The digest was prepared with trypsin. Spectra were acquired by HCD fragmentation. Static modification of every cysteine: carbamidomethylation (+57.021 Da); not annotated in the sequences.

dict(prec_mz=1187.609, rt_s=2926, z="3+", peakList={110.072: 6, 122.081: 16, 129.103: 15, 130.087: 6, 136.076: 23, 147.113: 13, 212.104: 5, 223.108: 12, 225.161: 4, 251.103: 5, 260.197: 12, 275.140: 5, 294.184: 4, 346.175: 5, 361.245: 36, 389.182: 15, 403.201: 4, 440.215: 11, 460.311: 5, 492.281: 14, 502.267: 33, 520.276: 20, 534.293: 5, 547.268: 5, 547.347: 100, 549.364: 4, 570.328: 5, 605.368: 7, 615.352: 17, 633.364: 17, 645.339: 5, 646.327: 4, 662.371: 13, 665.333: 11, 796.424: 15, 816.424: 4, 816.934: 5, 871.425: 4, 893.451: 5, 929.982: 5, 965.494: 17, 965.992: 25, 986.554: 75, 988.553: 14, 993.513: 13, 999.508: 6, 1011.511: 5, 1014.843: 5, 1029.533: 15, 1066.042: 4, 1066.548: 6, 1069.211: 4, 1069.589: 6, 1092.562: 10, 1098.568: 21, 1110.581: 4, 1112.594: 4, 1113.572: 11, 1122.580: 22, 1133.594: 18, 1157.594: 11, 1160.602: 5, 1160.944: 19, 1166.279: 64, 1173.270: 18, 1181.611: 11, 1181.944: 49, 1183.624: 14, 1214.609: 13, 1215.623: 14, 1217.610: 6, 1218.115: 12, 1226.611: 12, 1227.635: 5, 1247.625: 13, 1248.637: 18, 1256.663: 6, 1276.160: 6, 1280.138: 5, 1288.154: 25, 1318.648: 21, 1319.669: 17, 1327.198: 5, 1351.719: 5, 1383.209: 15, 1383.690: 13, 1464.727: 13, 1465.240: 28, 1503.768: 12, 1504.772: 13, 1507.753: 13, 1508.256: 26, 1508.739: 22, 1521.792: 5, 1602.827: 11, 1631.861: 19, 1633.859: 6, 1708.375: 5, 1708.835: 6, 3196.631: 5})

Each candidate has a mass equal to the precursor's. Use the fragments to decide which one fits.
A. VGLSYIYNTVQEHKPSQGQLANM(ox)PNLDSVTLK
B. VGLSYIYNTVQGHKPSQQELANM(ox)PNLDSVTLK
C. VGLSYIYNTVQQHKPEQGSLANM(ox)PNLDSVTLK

Choice C, VGLSYIYNTVQQHKPEQGSLANM(ox)PNLDSVTLK. How many b and y ions match? 24 for A, 22 for B and 28 for C.

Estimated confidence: very strong
Annotated peaks: 110.072: immonium H; 129.103: a2; 130.087: y1-NH3; 136.076: immonium Y; 147.113: y1; 212.104: int. PN; 223.108: int. SY-CO; 251.103: int. SY; 260.197: y2; 361.245: y3; 440.215: int. PNLD; 460.311: y4; 492.281: a5; 502.267: b5-H2O; 520.276: b5; 547.347: y5; 605.368: a6; 615.352: b6-H2O; 633.364: b6; 645.339: y6-NH3; 662.371: y6; 796.424: b7; 816.424: b14++; 893.451: b8-NH3; 965.494: y18++; 965.992: y18++ isotope; 986.554: y9; 993.513: b17++; 1011.511: b9; 1029.533: y19++; 1069.589: y10-CH4SO; 1092.562: b10-H2O; 1110.581: b10; 1113.572: b20-NH3++; 1133.594: y10; 1157.594: b21++; 1166.279: p-CH4SO+++; 1181.611: p-H2O+++; 1181.944: p-NH3+++; 1214.609: b22++; 1217.610: y22-NH3++; 1218.115: y22-NH3++ isotope; 1247.625: y11; 1248.637: y11 isotope; 1288.154: b23++; 1318.648: y12; 1383.209: y25++; 1464.727: y26++; 1465.240: y26++ isotope; 1503.768: b13; 1504.772: b13 isotope; 1507.753: b27++; 1508.256: b27++ isotope; 1602.827: y28++; 1631.861: b14